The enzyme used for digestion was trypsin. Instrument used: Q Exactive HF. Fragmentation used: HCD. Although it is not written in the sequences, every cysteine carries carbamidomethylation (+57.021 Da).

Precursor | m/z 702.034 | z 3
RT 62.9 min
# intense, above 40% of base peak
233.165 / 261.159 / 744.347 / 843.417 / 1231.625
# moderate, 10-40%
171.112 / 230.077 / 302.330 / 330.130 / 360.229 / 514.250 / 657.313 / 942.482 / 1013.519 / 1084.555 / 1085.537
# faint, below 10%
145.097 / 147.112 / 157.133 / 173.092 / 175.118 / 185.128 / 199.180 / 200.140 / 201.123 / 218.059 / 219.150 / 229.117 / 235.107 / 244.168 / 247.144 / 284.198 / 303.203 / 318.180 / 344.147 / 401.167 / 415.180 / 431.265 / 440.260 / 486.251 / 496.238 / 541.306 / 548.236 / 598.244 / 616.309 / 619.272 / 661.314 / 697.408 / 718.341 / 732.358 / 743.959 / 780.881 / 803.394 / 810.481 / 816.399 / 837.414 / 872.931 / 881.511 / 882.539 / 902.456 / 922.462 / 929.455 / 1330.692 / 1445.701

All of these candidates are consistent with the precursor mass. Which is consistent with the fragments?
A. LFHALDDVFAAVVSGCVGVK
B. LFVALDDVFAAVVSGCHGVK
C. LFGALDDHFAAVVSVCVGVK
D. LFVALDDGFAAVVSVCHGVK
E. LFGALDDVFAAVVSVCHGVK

Answer B: LFVALDDVFAAVVSGCHGVK. A count of matched b and y ions gives 4 for A, 19 for B, 6 for C, 12 for D and 7 for E.

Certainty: 0.99
Fragment ions:
a_2	233.17
b_2	261.16
y_8	843.42
y_7	744.35
y_12	1231.63
y_10	1013.52
y_11	1084.56
y_9	942.48
y_6	657.31
b_3	360.23
internal VA	171.11
internal DDV	330.13
y_1	147.11
y_4	440.26
internal FVA	318.18
internal FV	247.14
internal FV-CO	219.15
internal AL	185.13
internal AL-CO	157.13
internal LD-CO	201.12
internal LDD	344.15
y_18++	922.46
internal ALDD	415.18
y_3	303.20
y_17++	872.93
y_15++	780.88
y_16++	837.41
y_13	1330.69
y_12++	616.31
internal VAL	284.20
internal GC	218.06
b_4	431.27
internal LD	229.12